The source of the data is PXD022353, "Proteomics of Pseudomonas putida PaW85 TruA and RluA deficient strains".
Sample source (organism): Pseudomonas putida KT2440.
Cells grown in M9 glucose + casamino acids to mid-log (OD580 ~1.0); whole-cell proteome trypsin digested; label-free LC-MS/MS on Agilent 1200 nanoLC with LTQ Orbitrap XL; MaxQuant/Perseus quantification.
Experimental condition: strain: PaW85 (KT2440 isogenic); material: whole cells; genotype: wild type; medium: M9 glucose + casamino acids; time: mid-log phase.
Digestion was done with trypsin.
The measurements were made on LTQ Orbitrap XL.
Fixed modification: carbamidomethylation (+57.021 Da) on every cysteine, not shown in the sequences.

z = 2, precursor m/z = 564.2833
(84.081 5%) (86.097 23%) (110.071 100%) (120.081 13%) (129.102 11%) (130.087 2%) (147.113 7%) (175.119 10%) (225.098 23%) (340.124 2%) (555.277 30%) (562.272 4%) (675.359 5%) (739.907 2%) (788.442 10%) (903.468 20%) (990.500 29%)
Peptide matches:
#1 HSDLLVCGAR [very high]
PTMs: only the fixed ones
Elemental formula: C46H78N16O15S
Monoisotopic mass: 1126.5553 Da
Mass error: -2.9 ppm
Intensity explained: 86%
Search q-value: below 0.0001
Protein match: Universal stress protein family (PP_2648, Q88JK1)
Residues: 125-134
Neutral mass: 1126.552 Da
Marked peaks:
- y1, 175.119
- y5, 562.272
- y6, 675.359
- y7, 788.442
- y8, 903.468
- y9, 990.500
- b2, 225.098
- b3, 340.124
- precursor-H2O++, 555.277
- imm(L/I), 86.097
- imm(H), 110.071